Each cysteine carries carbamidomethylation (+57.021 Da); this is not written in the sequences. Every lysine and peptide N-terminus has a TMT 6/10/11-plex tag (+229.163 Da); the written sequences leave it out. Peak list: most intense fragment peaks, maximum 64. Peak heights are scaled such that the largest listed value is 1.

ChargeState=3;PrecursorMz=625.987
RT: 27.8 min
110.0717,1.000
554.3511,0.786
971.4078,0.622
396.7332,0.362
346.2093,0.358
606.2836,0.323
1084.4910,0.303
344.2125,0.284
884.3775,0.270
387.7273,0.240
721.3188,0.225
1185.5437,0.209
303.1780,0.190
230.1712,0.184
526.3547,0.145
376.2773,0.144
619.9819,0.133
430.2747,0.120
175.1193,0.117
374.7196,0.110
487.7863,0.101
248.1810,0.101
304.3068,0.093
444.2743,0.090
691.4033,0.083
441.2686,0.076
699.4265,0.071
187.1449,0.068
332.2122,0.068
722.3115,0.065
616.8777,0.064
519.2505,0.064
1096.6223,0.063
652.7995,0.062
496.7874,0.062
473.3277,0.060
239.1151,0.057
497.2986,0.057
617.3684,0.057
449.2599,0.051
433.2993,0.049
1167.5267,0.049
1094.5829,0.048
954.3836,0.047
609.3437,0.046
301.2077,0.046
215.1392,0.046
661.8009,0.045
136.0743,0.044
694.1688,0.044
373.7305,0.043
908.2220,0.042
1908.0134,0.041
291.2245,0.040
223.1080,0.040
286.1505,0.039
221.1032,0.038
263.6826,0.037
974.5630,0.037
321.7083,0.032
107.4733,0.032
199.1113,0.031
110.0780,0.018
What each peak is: 175.1193 = y1 +R | 303.1780 = y2 +Q | 519.2505 = y4 +SE | 606.2836 = y5 +S | 721.3188 = y6 +D | 884.3775 = y7 +Y | 971.4078 = y8 +S | 1084.4910 = y9 +L | 1185.5437 = y10 +T | 661.8009 = y11++ +H | 344.2125 = b1 +N | 441.2686 = b2 +P | 554.3511 = b3 +L | 691.4033 = b4 +H | 346.2093 = b4++ | 396.7332 = b5++ +T | 496.7874 = b7++ +LS | 286.1505 = y2-NH3 | 954.3836 = y8-NH3 | 1167.5267 = y10-H2O | 652.7995 = y11-H2O++ | 387.7273 = b5-H2O++ | 444.2743 = b6-H2O++ | 974.5630 = b7-H2O | 487.7863 = b7-H2O++ | 526.3547 = a3 | 619.9819 = parent-H2O+++ | 187.1449 = internal TL-CO | 215.1392 = internal TL | 221.1032 = internal HT-H2O | 239.1151 = internal HT | 110.0717 = immonium H | 136.0743 = immonium Y | 230.1712 = whole tag
What it could be: {"NPLHTLSYDSSEQR": "99%"}
Protein match: A-kinase anchor protein SPHKAP (Sphkap, P0C6C0)
Observed mass: 1874.939 Da
Order not shown by the fragments: S11-E12

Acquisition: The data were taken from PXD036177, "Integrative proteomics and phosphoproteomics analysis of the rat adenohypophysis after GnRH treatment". The biological source of the sample is Rattus norvegicus. Sample details: material: adenohypophysis; multiplexed conditions: negative control and GnRH (gonadorelin) treated. For digestion, trypsin was used. The fragmentation method was HCD, and the measurements were made on Q Exactive HF.